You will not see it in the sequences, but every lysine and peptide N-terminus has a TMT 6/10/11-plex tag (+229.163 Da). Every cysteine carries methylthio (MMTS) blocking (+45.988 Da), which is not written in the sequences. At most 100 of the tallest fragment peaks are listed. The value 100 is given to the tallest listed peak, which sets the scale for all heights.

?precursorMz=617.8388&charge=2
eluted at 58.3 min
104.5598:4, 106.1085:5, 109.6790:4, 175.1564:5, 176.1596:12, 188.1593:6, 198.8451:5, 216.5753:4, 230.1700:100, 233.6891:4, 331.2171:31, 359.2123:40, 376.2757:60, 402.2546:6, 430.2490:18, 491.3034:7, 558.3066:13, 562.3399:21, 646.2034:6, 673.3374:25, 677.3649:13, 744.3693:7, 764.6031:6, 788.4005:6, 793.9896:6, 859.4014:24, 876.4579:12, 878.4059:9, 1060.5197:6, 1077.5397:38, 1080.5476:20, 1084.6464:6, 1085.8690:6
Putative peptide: EAQDADK
Estimated confidence: very high
Lower-ranked matches: none
Formula: C46[13C]8H89N11[15N]2O19
Precursor mass error: +1.9 ppm
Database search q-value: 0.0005
Taxon: Oryctolagus cuniculus
Observed mass: 1233.663 Da
Peak labels:
- tag ion, 230.1700
- y1, 376.2757
- b1, 359.2123
- a1, 331.2171
- b4, 673.3374
- b6, 859.4014
- y3, 562.3399
- b2, 430.2490
- y4, 677.3649
- b3, 558.3066
- y6, 876.4579
- b5, 744.3693
- y2, 491.3034
- a2, 402.2546
- y5-NH3, 788.4005

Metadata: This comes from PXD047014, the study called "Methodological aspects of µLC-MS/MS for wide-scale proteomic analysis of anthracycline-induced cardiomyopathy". The sample under study is from Oryctolagus cuniculus. Sample conditions: strain: New Zealand White; material: left ventricular myocardium; tmt channels: daunorubicin-treated and saline control, 3 animals each. The digesting enzyme was trypsin. Instrument: Q Exactive; fragmentation: HCD.